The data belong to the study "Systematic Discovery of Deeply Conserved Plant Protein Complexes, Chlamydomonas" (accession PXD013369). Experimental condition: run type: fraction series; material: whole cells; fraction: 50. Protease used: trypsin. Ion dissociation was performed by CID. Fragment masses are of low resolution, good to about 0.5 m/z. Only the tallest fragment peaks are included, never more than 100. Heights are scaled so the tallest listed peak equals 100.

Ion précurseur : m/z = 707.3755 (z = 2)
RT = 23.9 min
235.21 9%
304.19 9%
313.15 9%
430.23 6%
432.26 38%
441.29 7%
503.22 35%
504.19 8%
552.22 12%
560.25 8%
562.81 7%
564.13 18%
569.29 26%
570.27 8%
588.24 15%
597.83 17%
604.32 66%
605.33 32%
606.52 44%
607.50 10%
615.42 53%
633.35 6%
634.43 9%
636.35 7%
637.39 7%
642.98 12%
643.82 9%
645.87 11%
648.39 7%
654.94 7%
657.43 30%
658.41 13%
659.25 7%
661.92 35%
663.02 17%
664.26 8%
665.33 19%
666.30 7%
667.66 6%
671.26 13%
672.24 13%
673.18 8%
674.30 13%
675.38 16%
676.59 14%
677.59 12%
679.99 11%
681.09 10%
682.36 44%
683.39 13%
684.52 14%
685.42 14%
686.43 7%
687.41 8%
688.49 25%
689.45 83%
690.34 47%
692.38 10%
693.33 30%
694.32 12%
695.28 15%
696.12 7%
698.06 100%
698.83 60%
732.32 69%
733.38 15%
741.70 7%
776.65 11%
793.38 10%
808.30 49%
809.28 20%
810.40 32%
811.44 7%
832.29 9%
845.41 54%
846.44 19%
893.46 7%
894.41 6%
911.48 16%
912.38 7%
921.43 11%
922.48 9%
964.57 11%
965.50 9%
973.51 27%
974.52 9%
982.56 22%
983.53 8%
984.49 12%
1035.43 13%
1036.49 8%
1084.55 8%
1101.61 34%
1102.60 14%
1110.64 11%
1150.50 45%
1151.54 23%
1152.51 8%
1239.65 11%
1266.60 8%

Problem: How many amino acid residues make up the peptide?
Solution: Peptide length = 12 residues.

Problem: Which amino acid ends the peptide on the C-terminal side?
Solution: It is arginine (R).

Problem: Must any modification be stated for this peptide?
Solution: Nope.

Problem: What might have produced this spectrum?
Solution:
#1 ALQQQLQTAQER (99%)

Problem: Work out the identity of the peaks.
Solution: 698.06 = p-H2O^2 | 732.32 = y6 | 604.32 = y5 | 845.41 = y7 | 615.42 = y10^2 | 682.36 = b6 | 432.26 = y3 | 503.22 = y4 | 1101.61 = y9 | 810.40 = b7 | 605.33 = y5 isotope | 973.51 = y8 | 569.29 = b5 | 982.56 = b9 | 665.33 = b6-NH3 | 846.44 = y7 isotope | 911.48 = b8 | 733.38 = y6 isotope | 1102.60 = y9 isotope | 683.39 = b6 isotope | 552.22 = b5-NH3 | 1110.64 = b10 | 964.57 = b9-H2O | 1239.65 = b11 | 793.38 = b7-NH3 | 313.15 = b3 | 304.19 = y2 | 974.52 = y8 isotope | 570.27 = b5 isotope | 1084.55 = y9-NH3 | 504.19 = y4 isotope | 983.53 = b9 isotope | 893.46 = b8-H2O | 912.38 = b8 isotope | 666.30 = b6-NH3 isotope | 441.29 = b4 | 811.44 = b7 isotope